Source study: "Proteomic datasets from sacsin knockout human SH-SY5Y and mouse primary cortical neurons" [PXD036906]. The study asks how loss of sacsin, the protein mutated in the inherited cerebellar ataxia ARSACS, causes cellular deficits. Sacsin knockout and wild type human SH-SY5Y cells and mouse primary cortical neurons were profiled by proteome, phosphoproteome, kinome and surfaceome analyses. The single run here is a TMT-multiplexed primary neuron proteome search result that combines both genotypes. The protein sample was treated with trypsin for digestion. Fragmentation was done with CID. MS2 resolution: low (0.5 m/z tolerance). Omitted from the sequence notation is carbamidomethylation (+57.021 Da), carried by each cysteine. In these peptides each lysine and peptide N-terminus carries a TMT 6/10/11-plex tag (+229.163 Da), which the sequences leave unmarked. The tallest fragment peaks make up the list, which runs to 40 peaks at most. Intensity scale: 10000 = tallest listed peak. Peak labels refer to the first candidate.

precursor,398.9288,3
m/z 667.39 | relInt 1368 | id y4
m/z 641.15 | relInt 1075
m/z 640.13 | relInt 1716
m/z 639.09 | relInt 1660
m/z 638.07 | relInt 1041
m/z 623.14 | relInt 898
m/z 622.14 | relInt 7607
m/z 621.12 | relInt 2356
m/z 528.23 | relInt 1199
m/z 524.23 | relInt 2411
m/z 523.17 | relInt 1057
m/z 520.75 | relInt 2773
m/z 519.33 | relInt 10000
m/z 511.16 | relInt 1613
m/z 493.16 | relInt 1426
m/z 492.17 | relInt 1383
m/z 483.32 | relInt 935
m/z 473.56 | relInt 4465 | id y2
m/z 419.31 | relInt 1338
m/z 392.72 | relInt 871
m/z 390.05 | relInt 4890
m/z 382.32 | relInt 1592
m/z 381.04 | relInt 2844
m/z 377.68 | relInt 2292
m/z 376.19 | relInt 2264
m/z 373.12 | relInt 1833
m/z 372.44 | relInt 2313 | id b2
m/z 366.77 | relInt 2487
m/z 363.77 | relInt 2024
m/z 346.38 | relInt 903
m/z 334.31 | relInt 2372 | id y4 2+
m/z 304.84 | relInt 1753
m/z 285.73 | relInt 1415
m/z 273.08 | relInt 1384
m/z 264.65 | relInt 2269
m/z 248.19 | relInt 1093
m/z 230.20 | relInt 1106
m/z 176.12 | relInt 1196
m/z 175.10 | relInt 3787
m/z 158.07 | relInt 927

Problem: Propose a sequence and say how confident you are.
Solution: AARPPPK (confidence 95%)